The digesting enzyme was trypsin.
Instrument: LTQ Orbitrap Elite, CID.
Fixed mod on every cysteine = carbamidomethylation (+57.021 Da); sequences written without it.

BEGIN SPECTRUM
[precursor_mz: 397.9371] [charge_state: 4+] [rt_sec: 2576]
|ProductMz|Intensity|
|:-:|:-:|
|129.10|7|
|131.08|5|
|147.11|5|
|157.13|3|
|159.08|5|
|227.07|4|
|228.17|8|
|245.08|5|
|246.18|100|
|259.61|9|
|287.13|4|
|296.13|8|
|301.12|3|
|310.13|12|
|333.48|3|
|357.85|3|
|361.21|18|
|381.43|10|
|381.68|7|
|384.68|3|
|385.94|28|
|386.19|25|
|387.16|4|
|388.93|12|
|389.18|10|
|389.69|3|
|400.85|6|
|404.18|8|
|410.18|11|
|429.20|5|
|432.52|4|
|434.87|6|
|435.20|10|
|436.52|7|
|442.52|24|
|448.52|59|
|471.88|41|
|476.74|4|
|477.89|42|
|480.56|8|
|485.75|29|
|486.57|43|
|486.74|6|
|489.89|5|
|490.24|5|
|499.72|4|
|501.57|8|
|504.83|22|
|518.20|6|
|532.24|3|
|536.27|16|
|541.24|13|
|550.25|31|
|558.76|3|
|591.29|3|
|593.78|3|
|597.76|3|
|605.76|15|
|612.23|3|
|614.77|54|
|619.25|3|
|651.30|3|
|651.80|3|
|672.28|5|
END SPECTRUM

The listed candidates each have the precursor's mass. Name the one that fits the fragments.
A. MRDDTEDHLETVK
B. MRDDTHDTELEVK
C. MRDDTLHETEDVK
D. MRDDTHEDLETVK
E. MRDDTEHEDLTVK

Choice C (MRDDTLHETEDVK).

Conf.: 99%
Peak assignments:
| m/z | ion |
|---|---|
| 147.11 | y1 |
| 246.18 | y2 |
| 361.21 | y3 |
| 591.29 | y5 |
| 429.20 | y7^2+ |
| 485.75 | y8^2+ |
| 536.27 | y9^2+ |
| 357.85 | y9^3+ |
| 593.78 | y10^2+ |
| 651.30 | y11^2+ |
| 486.57 | y12^3+ |
| 518.20 | b4 |
| 259.61 | b4^2+ |
| 619.25 | b5 |
| 310.13 | b5^2+ |
| 435.20 | b7^2+ |
| 499.72 | b8^2+ |
| 333.48 | b8^3+ |
| 550.25 | b9^2+ |
| 614.77 | b10^2+ |
| 410.18 | b10^3+ |
| 672.28 | b11^2+ |
| 448.52 | b11^3+ |
| 129.10 | y1-H2O |
| 228.17 | y2-H2O |
| 476.74 | y8-H2O^2+ |
| 301.12 | b5-H2O^2+ |
| 541.24 | b9-H2O^2+ |
| 605.76 | b10-H2O^2+ |
| 227.07 | internal ED-H2O |
| 245.08 | internal ED |
| 387.16 | internal RDD |
| 651.80 | y11^2+ iso1 |